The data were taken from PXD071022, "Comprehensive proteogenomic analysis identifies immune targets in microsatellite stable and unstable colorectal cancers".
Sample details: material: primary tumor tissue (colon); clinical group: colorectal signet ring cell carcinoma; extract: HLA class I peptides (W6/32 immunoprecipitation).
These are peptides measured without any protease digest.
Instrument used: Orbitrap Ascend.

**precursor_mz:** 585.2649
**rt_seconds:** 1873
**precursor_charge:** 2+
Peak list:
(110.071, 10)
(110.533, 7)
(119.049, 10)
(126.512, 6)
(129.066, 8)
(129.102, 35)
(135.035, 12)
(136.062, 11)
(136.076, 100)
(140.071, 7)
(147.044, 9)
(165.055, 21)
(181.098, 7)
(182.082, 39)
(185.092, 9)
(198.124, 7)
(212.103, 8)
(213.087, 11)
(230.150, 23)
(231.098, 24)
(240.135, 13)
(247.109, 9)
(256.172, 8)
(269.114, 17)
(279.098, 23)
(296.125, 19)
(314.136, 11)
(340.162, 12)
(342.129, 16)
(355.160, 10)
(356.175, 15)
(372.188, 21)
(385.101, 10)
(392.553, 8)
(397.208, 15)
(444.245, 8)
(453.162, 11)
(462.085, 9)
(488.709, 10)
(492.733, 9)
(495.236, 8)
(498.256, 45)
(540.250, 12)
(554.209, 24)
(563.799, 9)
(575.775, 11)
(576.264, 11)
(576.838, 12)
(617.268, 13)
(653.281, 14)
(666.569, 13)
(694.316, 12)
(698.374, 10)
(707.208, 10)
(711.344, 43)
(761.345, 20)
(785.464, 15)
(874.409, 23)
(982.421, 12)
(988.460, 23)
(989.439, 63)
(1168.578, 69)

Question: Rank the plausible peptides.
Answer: KENPNQYNY
Probability correct: 0.99

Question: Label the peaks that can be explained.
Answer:
y(1): 182.082
y(2): 296.125
b(3): 372.188
b(6): 711.344
b(6)++: 356.175
b(7): 874.409
y(2)-NH3: 279.098
b(2)-H2O: 240.135
b(3)-NH3: 355.160
b(6)-NH3: 694.316
a(2): 230.150
precursor-H2O++: 576.264
int(PNQ): 340.162
int(PNQYN): 617.268
imm(Y): 136.076

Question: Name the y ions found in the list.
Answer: y1 and y2.